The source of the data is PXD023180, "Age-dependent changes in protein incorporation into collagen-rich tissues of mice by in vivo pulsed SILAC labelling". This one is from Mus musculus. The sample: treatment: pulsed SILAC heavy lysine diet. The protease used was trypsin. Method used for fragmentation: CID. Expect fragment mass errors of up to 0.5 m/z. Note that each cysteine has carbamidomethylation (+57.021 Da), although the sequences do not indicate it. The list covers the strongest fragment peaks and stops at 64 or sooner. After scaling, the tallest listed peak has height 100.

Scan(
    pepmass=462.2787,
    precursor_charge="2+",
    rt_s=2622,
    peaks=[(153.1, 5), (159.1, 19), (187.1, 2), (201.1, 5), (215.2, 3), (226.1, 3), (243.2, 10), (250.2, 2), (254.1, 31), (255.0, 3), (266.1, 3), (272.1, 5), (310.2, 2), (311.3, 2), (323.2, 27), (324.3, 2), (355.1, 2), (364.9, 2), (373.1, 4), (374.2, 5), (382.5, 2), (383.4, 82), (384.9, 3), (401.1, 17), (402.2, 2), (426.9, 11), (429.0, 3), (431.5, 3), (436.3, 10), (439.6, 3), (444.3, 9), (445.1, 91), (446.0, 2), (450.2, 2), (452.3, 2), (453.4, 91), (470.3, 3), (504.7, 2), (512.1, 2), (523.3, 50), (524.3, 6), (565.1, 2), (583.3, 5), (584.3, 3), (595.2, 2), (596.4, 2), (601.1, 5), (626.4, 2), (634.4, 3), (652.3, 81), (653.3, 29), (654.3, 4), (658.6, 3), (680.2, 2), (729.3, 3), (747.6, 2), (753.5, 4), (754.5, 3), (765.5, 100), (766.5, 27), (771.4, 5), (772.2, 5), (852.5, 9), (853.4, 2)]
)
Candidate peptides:
1. ASLESLGLK(+6) (confidence 99%)
Modifications: a heavy SILAC label on K9
Elemental formula: C34[13C]6H72N10O14
Precursor error: -0.2 ppm
Share of listed intensity explained: 75%
Species: Mus musculus
Order taken from the database: none
Annotated peaks:
- 153.1: y1
- 159.1: b2
- 254.1: b3-H2O
- 266.1: y2
- 272.1: b3
- 323.2: y3
- 383.4: y7^2
- 401.1: b4
- 402.2: b4+i
- 426.9: y8^2
- 436.3: y4
- 453.4: precursor-H2O^2
- 523.3: y5
- 524.3: y5+i
- 583.3: b6-H2O
- 584.3: b6-H2O+i
- 634.4: y6-H2O
- 652.3: y6
- 653.3: y6+i
- 753.5: b8-H2O
- 765.5: y7
- 766.5: y7+i
- 771.4: b8
- 852.5: y8
- 853.4: y8+i